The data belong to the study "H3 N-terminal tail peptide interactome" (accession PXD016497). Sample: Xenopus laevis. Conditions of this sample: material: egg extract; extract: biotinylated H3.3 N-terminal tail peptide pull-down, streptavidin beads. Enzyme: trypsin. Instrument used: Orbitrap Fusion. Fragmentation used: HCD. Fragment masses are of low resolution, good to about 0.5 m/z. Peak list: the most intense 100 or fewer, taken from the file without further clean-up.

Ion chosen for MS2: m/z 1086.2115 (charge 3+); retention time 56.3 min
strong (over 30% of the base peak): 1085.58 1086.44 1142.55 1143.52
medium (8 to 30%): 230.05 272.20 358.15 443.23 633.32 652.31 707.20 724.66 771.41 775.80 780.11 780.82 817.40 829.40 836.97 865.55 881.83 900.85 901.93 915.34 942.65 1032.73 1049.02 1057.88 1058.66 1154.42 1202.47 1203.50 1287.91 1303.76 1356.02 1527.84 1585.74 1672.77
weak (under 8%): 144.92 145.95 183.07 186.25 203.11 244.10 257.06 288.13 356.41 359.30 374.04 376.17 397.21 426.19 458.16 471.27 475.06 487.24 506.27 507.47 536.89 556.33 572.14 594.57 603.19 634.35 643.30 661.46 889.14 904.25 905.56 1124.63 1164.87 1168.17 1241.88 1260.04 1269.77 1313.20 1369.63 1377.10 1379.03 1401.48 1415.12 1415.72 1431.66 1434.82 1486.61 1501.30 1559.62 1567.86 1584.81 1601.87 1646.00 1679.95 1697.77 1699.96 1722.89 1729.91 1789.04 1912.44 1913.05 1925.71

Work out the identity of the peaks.
y10 = 1142.55; y10+i = 1143.52; b21-18(2+) = 1049.02; b16(2+) = 836.97; b12 = 1202.47; b13 = 1303.76; b17(2+) = 865.55; b12+i = 1203.50; b10 = 1032.73; y5 = 633.32; b15-18(2+) = 771.41; y12 = 1356.02; b23-18(2+) = 1154.42; b15(2+) = 780.82; b13(2+) = 652.31; b19-18(2+) = 942.65; b16 = 1672.77; b18(2+) = 900.85; y14 = 1527.84; y7 = 817.40; b3-18 or y3-18 = 358.15; y15 = 1584.81; b14 = 1431.66; b27(2+) = 1377.10; y5+i = 634.35; y6(2+) = 374.04; b17 = 1729.91

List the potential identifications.
1. HTHVQDGEAGGITQQIGATNVPLDAIQEQTK, probability 99%

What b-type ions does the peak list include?
b10, b12, b13, b14, b15, b16, b17, b18 and b27.

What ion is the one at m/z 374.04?
For m/z 374.04, the assignment is y6(2+): the last 6 residues (IQEQTK), charge 2+.